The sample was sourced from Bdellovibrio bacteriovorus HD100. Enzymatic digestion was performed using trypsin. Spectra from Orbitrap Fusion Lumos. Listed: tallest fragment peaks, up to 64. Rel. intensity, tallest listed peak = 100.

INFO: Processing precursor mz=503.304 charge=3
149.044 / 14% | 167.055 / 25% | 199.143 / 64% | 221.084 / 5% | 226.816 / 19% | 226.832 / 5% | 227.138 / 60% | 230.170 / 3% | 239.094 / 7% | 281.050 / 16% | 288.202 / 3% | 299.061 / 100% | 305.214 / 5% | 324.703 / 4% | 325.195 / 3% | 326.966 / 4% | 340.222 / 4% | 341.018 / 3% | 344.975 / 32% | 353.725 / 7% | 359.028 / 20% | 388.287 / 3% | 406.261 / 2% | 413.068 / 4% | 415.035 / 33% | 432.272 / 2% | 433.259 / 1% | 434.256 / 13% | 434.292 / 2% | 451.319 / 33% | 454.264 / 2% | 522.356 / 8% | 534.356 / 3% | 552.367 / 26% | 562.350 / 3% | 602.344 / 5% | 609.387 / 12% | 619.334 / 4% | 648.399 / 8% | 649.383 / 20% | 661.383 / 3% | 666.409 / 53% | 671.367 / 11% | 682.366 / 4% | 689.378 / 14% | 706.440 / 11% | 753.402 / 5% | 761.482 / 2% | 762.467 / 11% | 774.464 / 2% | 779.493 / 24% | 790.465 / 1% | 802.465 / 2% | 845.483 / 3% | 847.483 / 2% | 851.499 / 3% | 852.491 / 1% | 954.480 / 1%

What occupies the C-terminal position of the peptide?
K = lysine.

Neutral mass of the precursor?
1506.890 Da, where the mass equals 3 times (m/z − 1.00728).

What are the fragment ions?
451.319 = y1+; 522.356 = y2+; 609.387 = y3+; 706.440 = y4+; 353.725 = y4++; 434.256 = b1+; 602.344 = b3+; 689.378 = b4+; 802.465 = b5+; 434.292 = y1-NH3+; 671.367 = b4-H2O+; 406.261 = a1+; 661.383 = a4+; 774.464 = a5+; 305.214 = intact tag

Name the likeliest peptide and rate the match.
[TMTpro]-EPASIPSAK[TMTpro], 99%

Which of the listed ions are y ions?
y1, y2, y3 and y4.